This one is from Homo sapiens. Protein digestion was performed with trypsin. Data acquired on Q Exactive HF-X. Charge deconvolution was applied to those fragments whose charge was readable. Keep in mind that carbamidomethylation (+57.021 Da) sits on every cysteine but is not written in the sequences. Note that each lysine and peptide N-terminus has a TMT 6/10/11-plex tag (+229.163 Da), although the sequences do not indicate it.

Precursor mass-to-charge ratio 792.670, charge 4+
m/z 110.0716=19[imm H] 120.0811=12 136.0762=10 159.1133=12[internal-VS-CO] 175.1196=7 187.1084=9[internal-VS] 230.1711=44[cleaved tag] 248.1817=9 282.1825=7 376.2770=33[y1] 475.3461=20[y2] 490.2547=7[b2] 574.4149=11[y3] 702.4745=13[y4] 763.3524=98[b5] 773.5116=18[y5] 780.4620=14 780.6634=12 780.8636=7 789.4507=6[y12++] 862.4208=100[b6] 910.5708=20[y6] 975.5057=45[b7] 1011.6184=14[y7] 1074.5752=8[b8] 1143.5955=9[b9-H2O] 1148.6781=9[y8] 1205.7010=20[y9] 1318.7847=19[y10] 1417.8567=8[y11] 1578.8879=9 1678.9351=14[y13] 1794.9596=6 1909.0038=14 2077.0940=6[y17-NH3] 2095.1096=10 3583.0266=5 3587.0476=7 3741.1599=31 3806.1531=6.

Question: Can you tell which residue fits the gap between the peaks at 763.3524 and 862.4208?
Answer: A gap of 99.0684 fits valine (V), residue mass 99.0684.

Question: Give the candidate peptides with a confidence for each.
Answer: METGDVIVSVNDTCVLGHTHAQVVK (secure, 99%)

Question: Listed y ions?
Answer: y1, y2, y3, y4, y5, y6, y7, y8, y9, y10, y11, y12 and y13.

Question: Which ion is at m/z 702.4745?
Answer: m/z 702.4745 corresponds to y4, i.e. the last 4 residues (QVVK), charge 1+.

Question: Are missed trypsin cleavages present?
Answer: None.

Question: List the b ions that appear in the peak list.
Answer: b2, b5, b6, b7 and b8.